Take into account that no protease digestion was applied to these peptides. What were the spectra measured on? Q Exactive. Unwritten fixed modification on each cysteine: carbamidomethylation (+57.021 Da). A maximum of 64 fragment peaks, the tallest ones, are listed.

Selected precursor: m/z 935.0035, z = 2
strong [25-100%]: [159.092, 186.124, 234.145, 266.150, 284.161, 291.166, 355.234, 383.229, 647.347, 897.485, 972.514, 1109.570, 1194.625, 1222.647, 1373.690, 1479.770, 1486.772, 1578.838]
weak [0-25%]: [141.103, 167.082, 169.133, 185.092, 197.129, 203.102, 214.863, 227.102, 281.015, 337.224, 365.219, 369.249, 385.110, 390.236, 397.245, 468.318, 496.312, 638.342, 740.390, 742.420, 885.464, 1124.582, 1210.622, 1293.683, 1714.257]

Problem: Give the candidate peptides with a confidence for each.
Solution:
- VPSVIYTHPEVAWVGKS [99%]

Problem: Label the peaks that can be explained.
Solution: 159.092 -> imm(W), 167.082 -> int(PS-H2O), 169.133 -> a2, 185.092 -> int(PS), 186.124 -> int(GK), 197.129 -> b2, 227.102 -> int(PE), 234.145 -> y2, 266.150 -> b3-H2O, 284.161 -> b3, 291.166 -> y3, 355.234 -> a4, 365.219 -> b4-H2O, 383.229 -> b4, 390.236 -> y4, 397.245 -> int(PSVI), 468.318 -> a5, 496.312 -> b5, 638.342 -> b12-H2O 2+, 647.347 -> y6, 740.390 -> b13 2+, 742.420 -> b7-H2O, 885.464 -> y16 2+, 897.485 -> b8, 972.514 -> y9, 1109.570 -> y10, 1210.622 -> y11, 1222.647 -> b11, 1293.683 -> b12, 1373.690 -> y12, 1479.770 -> b13, 1486.772 -> y13, 1578.838 -> b14

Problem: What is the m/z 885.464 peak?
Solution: The ion at m/z 885.464 is y16 2+, corresponding to the last 16 residues (PSVIYTHPEVAWVGKS), charge 2+.

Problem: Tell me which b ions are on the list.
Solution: b2, b3, b4, b5, b8, b11, b12, b13 and b14.